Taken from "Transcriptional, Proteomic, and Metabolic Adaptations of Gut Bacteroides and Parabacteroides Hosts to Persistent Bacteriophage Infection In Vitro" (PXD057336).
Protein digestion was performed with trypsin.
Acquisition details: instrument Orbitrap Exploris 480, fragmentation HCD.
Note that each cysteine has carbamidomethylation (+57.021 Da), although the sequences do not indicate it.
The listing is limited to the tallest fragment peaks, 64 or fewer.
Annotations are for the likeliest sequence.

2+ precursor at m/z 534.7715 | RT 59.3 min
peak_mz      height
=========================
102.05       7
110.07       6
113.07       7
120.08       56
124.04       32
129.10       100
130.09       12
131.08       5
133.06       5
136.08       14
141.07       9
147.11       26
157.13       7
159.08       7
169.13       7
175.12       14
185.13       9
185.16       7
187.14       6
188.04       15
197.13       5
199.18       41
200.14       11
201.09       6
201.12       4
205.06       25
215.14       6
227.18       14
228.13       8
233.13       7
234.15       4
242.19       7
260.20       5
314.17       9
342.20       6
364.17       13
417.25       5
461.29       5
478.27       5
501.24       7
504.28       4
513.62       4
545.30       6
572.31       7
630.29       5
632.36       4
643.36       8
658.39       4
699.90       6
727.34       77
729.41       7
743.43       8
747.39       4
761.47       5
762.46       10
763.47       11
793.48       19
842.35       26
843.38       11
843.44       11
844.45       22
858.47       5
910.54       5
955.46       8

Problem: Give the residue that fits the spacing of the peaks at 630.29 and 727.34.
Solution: Here the gap is 97.05, a match for proline (P) with its residue mass of 97.05.

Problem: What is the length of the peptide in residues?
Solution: 8 amino acid residues.

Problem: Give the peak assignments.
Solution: Imm-E = 102.05, Imm-Y = 136.08, y1 = 175.12, a2 = 199.18, b2 = 227.18, b3 = 342.20, y5++ = 364.17, y3 = 501.24, y4 = 630.29, y5 = 727.34, y7 = 955.46

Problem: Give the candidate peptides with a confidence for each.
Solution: LLDPEYYR, very strong, 99%

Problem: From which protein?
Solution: tRNA dimethylallyltransferase (miaA, A0AB37M9L0, Bacteroides intestinalis), residues 143 to 150; it is shared, with other genes numbering 1.

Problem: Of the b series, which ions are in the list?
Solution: b2 and b3.